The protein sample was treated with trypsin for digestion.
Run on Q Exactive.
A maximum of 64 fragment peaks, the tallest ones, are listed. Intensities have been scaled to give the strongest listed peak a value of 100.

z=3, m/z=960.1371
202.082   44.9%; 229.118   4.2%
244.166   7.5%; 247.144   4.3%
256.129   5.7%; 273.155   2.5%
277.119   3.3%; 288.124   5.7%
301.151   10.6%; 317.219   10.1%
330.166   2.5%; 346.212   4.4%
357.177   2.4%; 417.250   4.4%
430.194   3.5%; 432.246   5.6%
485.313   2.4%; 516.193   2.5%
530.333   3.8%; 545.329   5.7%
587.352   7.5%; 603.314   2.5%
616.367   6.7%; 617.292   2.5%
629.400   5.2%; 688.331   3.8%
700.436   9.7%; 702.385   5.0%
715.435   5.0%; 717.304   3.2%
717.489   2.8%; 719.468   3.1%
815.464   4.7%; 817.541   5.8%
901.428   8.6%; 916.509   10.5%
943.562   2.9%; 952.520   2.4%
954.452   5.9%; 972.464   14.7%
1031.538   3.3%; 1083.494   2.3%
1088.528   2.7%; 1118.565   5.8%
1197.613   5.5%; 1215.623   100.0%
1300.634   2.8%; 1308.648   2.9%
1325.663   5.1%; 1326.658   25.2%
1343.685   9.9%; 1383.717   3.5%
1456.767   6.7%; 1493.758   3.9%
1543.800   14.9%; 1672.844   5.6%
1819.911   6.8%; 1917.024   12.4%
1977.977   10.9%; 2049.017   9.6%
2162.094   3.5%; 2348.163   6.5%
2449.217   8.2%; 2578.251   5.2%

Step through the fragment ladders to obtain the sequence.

Precursor m/z 960.1371, charge 3+, neutral mass 2877.389 Da.

Reading the y ions from the C-terminus, with water plus a proton (19.018) as the start:
y2 244.166: +225.148 = perhaps K + P (order unknown)
y? 530.333: +286.167 = a gap, not read here
y? 587.352: +57.019 = G
y? 700.436: +113.084 = L/I
y? 815.464: +115.028 = D
y? 916.509: +101.045 = T
y? 1031.538: +115.029 = D
y? 1118.565: +87.027 = S
y? 1215.623: +97.058 = P
y? 1343.685: +128.062 = Q
y? 1456.767: +113.082 = L/I
y? 1543.800: +87.033 = S
y? 1672.844: +129.044 = E
y? 1819.911: +147.067 = F
y? 1977.977: +158.066 = perhaps A + S, or G + T (order unknown)
y? 2049.017: +71.040 = A
y? 2162.094: +113.077 = L/I
y? 2348.163: +186.069 = perhaps W, or A + D, or E + G (order unknown)
y? 2449.217: +101.054 = T
y? 2578.251: +129.034 = E
From the final y ion to the full peptide (MH+): 300.15 = a gap, not read here

Starting from a proton (1.007), the b series reads from the N-terminus:
b2 202.082: +201.075 = perhaps N + S (order unknown)
b3 301.151: +99.069 = V
b4 430.194: +129.043 = E
b? 717.304: +287.110 = perhaps T + W (order unknown)
b? 901.428: +184.124 = perhaps A + L/I (order unknown)

Reading, N- to C-terminus: (201.075 Da)VET(186.069 Da)LA(158.066 Da)FESLQPSDTDLG(286.167 Da)(225.148 Da) (unresolved stretches are given as masses). Mass does not tell L from I, so L stands for either.

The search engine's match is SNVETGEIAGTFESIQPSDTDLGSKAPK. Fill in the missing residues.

201.075 = SN (calculated 201.075)
186.069 = GE (calculated 186.064)
158.066 = GT (calculated 158.069)
286.167 = SKA (calculated 286.164)
225.148 = PK (calculated 225.148)
The peptide's calculated mass is 2877.388 Da.

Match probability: 0.99
Peaks accounted for: 244.166 y2 | 530.333 y5 | 587.352 y6 | 700.436 y7 | 815.464 y8 | 916.509 y9 | 1031.538 y10 | 1118.565 y11 | 1215.623 y12 | 1343.685 y13 | 1456.767 y14 | 1543.800 y15 | 1672.844 y16 | 1819.911 y17 | 1977.977 y19 | 2049.017 y20 | 2162.094 y21 | 2348.163 y23 | 2449.217 y24 | 2578.251 y25 | 202.082 b2 | 301.151 b3 | 430.194 b4 | 717.304 b7 | 901.428 b9 | 1197.613 y12-H2O | 1325.663 y13-H2O | 1326.658 y13-NH3 | 273.155 a3 | 229.118 int(VE) | 277.119 int(FE) | 330.166 int(VET) | 516.193 int(PSDTD)